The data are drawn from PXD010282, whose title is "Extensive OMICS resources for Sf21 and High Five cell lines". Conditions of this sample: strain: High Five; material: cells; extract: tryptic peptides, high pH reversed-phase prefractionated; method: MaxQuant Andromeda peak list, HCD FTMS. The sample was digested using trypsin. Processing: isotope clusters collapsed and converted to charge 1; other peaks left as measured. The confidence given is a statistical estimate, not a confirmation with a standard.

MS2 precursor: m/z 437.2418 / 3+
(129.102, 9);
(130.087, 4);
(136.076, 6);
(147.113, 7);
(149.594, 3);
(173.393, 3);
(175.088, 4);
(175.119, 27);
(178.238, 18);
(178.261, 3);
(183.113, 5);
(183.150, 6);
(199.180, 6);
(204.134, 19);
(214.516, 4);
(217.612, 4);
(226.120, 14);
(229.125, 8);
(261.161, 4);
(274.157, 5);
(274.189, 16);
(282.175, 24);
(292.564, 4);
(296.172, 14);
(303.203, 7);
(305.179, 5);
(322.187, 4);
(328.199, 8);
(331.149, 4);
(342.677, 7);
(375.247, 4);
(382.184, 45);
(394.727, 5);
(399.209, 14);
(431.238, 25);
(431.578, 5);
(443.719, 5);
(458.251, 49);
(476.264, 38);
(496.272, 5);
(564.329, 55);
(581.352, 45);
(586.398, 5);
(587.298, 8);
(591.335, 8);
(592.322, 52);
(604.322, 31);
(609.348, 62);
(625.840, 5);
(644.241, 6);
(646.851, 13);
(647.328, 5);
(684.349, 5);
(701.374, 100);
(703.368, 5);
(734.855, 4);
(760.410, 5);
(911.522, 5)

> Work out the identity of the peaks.
175.119 [y1] | 274.189 [y2] | 476.264 [y3] | 604.322 [y4] | 701.374 [y5] | 911.522 [y7] | 591.335 [y9++] | 399.209 [b3] | 496.272 [b4] | 609.348 [b5] | 305.179 [b5++] | 458.251 [y3-H2O] | 587.298 [y4-NH3] | 684.349 [y5-NH3] | 342.677 [y5-NH3++] | 382.184 [b3-NH3] | 592.322 [b5-NH3] | 296.172 [b5-H2O++] | 581.352 [a5] | 431.238 [p-H2O+++] | 226.120 [int. PQ]

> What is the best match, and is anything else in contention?
QNRPIPQW(ox)VR
Assignment confidence: 0.90
Next best: none

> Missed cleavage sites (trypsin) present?
The peptide contains none.